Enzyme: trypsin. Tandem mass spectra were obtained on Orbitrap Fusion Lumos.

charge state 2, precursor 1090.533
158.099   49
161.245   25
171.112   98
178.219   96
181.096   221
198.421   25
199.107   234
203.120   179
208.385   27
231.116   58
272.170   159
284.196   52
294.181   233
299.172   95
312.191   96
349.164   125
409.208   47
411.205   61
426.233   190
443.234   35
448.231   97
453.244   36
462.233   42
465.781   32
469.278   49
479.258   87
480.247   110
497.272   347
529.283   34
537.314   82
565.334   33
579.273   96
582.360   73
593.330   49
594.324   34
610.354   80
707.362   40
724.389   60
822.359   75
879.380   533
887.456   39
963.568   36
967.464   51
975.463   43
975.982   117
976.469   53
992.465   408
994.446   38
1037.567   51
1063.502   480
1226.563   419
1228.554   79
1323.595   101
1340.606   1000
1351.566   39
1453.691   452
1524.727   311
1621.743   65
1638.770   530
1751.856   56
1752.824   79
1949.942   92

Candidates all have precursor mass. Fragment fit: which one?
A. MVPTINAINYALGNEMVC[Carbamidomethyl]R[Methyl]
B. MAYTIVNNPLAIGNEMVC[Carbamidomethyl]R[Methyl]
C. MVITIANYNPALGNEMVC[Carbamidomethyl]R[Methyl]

Option: A; peptide: MVPTINAINYALGNEMVC[Carbamidomethyl]R[Methyl]. Per candidate, the matched b and y ions number 15 for A, 7 for B and 10 for C.

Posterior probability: 0.90
Explained peaks:
- int(LG), 171.112
- int(PT-H2O), 181.096
- int(PT), 199.107
- a2, 203.120
- b2, 231.116
- int(PTI-H2O), 294.181
- int(INA), 299.172
- int(PTI), 312.191
- y2, 349.164
- b4-H2O, 411.205
- int(PTIN), 426.233
- y3, 448.231
- int(AINY), 462.233
- int(PTINA), 497.272
- y4, 579.273
- int(PTINAI), 610.354
- y6, 822.359
- y7, 879.380
- y8, 992.465
- y9, 1063.502
- y10, 1226.563
- y11, 1340.606
- y12, 1453.691
- y13, 1524.727
- y14-NH3, 1621.743
- y14, 1638.770
- y15, 1751.856
- y17, 1949.942